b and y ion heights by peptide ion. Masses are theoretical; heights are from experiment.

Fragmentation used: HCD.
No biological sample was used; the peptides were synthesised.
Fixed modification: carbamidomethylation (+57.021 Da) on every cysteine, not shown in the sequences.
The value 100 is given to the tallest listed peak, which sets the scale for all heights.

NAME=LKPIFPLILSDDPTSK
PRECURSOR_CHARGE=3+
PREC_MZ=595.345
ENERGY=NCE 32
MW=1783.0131
# mz | RelativeIntensity | label
147.11 | 26 | y1
234.14 | 11 | y2
242.19 | 31 | b2
339.24 | 7 | b3
348.73 | 48 | b6^2
405.27 | 11 | b7^2
431.71 | 2 | y8^2
432.25 | 56 | y4
452.32 | 11 | b4
461.81 | 7 | b8^2
547.27 | 16 | y5
593.32 | 6 | y11^2
599.39 | 29 | b5
662.30 | 12 | y6
666.86 | 11 | y12^2
696.44 | 14 | b6
749.33 | 59 | y7
771.92 | 7 | y14^2
809.53 | 100 | b7
862.42 | 81 | y8
922.61 | 41 | b8
975.50 | 29 | y9
1035.70 | 2 | b9
1088.58 | 6 | y10
1185.64 | 24 | y11
1332.70 | 7 | y12

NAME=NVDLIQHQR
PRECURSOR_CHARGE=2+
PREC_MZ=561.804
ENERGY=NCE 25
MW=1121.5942
# mz | RelativeIntensity | label
175.12 | 10 | y1
214.12 | 33 | b2
303.18 | 20 | y2
329.15 | 67 | b3
341.19 | 8 | y5^2
397.74 | 15 | y6^2
440.24 | 36 | y3
442.23 | 40 | b4
455.25 | 48 | y7^2
504.78 | 27 | y8^2
555.31 | 10 | b5
568.30 | 66 | y4
681.38 | 63 | y5
683.37 | 7 | b6
794.46 | 44 | y6
820.43 | 13 | b7
909.49 | 100 | y7
948.49 | 7 | b8

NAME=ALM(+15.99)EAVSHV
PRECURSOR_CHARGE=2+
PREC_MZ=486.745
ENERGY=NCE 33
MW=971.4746
# mz | RelativeIntensity | label
118.09 | 7 | y1
185.13 | 65 | b2
221.13 | 1 | y4^2
255.15 | 79 | y2
332.16 | 23 | b3
342.18 | 100 | y3
394.68 | 34 | y7^2
441.25 | 42 | y4
451.23 | 17 | y8^2
461.21 | 8 | b4
512.28 | 70 | y5
532.24 | 3 | b5
641.33 | 83 | y6
718.34 | 2 | b7
788.36 | 92 | y7
901.44 | 3 | y8

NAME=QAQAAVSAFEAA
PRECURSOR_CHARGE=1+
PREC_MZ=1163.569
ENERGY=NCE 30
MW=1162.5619
# mz | RelativeIntensity | label
200.10 | 4 | b2
328.16 | 36 | b3
399.20 | 52 | b4
437.20 | 6 | y4
470.24 | 100 | b5
569.30 | 48 | b6
656.34 | 27 | b7
694.34 | 7 | y7
727.37 | 17 | b8
874.44 | 14 | b9
1003.48 | 6 | b10

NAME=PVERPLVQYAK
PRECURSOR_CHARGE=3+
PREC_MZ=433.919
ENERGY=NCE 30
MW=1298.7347
# mz | RelativeIntensity | label
147.11 | 31 | y1
197.13 | 11 | b2
218.15 | 18 | y2
241.64 | 3 | b4^2
326.17 | 1 | b3
346.71 | 7 | b6^2
381.21 | 12 | y3
396.24 | 9 | b7^2
460.27 | 37 | b8^2
482.27 | 3 | b4
487.79 | 11 | y8^2
509.27 | 6 | y4
541.80 | 1 | b9^2
552.31 | 56 | y9^2
601.85 | 100 | y10^2
608.34 | 4 | y5
692.41 | 8 | b6
791.48 | 14 | b7
818.48 | 9 | y7
919.54 | 21 | b8

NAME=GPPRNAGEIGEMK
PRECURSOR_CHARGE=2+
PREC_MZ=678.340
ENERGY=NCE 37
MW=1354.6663
# mz | RelativeIntensity | label
147.11 | 91 | y1
155.08 | 10 | b2
278.15 | 80 | y2
464.22 | 29 | y4
577.30 | 17 | y5
650.34 | 11 | b7
779.38 | 100 | b8
892.46 | 22 | b9
949.48 | 38 | b10
1078.53 | 99 | b11
1201.60 | 19 | y11
1209.57 | 22 | b12

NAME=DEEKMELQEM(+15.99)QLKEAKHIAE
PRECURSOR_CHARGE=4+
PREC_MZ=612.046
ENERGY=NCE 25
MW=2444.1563
# mz | RelativeIntensity | label
148.06 | 29 | y1
219.10 | 12 | y2
245.08 | 41 | b2
334.69 | 6 | y6^2
374.12 | 6 | b3
381.65 | 12 | b6^2
438.19 | 12 | b7^2
502.21 | 12 | b4
524.27 | 12 | y13^3
561.96 | 12 | y14^3
648.66 | 6 | y16^3
657.35 | 24 | y11^2
691.36 | 18 | y17^3
721.87 | 88 | y12^2
734.37 | 100 | y18^3
743.03 | 12 | b18^3
762.30 | 47 | b6
766.71 | 24 | b19^3
777.38 | 35 | y19^3
785.90 | 76 | y13^2
842.44 | 12 | y14^2
875.38 | 18 | b7

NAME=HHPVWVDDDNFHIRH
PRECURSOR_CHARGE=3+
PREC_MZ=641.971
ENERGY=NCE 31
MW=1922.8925
# mz | RelativeIntensity | label
156.08 | 55 | y1
275.13 | 100 | b2
281.66 | 3 | y4^2
312.18 | 15 | y2
355.20 | 3 | y5^2
412.22 | 7 | y6^2
425.26 | 14 | y3
469.73 | 5 | y7^2
471.25 | 3 | b4
527.25 | 4 | y8^2
562.32 | 13 | y4
634.29 | 4 | y10^2
709.39 | 4 | y5
727.33 | 24 | y11^2
776.87 | 4 | y12^2
823.43 | 8 | y6
825.39 | 62 | y13^2
884.92 | 3 | b14^2
938.46 | 7 | y7
1053.49 | 7 | y8
1168.51 | 21 | y9
1267.58 | 11 | y10
1453.66 | 8 | y11

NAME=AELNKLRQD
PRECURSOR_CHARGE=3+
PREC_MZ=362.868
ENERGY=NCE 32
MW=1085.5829
# mz | RelativeIntensity | label
134.04 | 7 | y1
201.09 | 18 | b2
262.10 | 8 | y2
330.20 | 18 | y5^2
387.22 | 26 | y6^2
418.20 | 49 | y3
443.76 | 10 | y7^2
531.29 | 100 | y4
659.38 | 61 | y5
773.43 | 69 | y6

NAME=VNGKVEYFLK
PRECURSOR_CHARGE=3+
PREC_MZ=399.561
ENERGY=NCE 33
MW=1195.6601
# mz | RelativeIntensity | label
136.07 | 30 | imm Y
147.11 | 100 | y1
204.14 | 3 | y3^2
214.12 | 6 | b2
260.20 | 64 | y2
271.14 | 2 | b3
407.27 | 45 | y3
463.77 | 12 | y7^2
492.28 | 20 | y8^2
498.30 | 2 | b5
549.30 | 13 | y9^2
570.33 | 40 | y4
627.35 | 2 | b6
699.37 | 50 | y5
798.44 | 82 | y6
926.53 | 6 | y7
983.56 | 7 | y8

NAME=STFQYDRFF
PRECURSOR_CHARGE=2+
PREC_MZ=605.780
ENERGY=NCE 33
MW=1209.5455
# mz | RelativeIntensity | label
166.09 | 7 | y1
189.09 | 16 | b2
313.15 | 3 | y2
469.26 | 18 | y3
511.74 | 3 | y7^2
584.28 | 28 | y4
747.35 | 100 | y5
875.40 | 67 | y6
898.41 | 7 | b7
1022.47 | 47 | y7
1045.47 | 2 | b8